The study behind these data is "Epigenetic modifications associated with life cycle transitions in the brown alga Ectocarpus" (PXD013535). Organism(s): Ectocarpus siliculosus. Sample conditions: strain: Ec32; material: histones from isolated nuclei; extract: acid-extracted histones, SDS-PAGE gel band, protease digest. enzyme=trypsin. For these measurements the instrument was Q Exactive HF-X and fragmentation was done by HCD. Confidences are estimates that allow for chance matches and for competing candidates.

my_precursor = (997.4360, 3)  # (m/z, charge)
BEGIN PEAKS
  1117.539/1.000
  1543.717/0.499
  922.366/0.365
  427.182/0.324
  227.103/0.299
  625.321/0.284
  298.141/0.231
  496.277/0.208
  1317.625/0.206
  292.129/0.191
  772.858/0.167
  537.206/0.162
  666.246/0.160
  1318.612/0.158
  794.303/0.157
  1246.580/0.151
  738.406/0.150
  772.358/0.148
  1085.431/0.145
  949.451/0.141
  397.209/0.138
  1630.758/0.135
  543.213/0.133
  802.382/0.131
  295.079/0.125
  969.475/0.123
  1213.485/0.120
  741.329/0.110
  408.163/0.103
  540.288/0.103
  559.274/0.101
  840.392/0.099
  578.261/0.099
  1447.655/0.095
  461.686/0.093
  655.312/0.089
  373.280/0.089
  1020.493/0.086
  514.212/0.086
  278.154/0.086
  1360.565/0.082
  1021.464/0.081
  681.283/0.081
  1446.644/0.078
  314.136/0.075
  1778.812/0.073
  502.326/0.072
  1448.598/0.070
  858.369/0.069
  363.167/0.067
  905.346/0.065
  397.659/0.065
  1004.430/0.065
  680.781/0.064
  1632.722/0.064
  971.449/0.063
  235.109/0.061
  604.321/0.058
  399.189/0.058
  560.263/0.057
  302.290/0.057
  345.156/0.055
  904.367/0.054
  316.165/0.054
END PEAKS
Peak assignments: 278.154 = y2 +MK | 540.288 = y4 +YV | 655.312 = y5 +D | 802.382 = y6 +F | 949.451 = y7 +F | 1020.493 = y8 +A | 1117.539 = y9 +P | 559.274 = y9++ | 1246.580 = y10 +E | 1317.625 = y11 +A | 1543.717 = y13 +PE | 772.358 = y13++ | 1630.758 = y14 +S | 295.079 = b2 +M[+15.9949]M[+15.9949] | 408.163 = b3 +L | 537.206 = b4 +E | 666.246 = b5 +E | 794.303 = b6 +Q | 922.366 = b7 +Q | 1085.431 = b8 +Y | 1213.485 = b9 +Q | 1360.565 = b10 +F | 858.369 = b7-CH4SO | 905.346 = b7-NH3 | 227.103 = int(PE) | 235.109 = int(FS) | 292.129 = int(QY) | 298.141 = int(PEA) | 314.136 = int(SPE) | 316.165 = int(PAF) | 345.156 = int(QFS-H2O) | 363.167 = int(QFS) | 427.182 = int(PEAE) | 578.261 = int(PAFFD) | 741.329 = int(PAFFDY) | 772.858 = y13++ iso1
Best match: M[+15.9949]M[+15.9949]LEEQQYQFSPEAEPAFFDYVMK
Reliability: very strong
Elemental formula: C135H192N28O43S3
Theoretical neutral mass: 2989.2860 Da
Mass error: +0.1 ppm
Bond coverage: 19 of 23
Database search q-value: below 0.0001
Protein: CbbX (cbbX, D1J7C8)
Residues: 222-245
Measured neutral mass: 2989.286 Da
Order not fixed by the main ion series: P12-E13, Y21-V22, M23-K24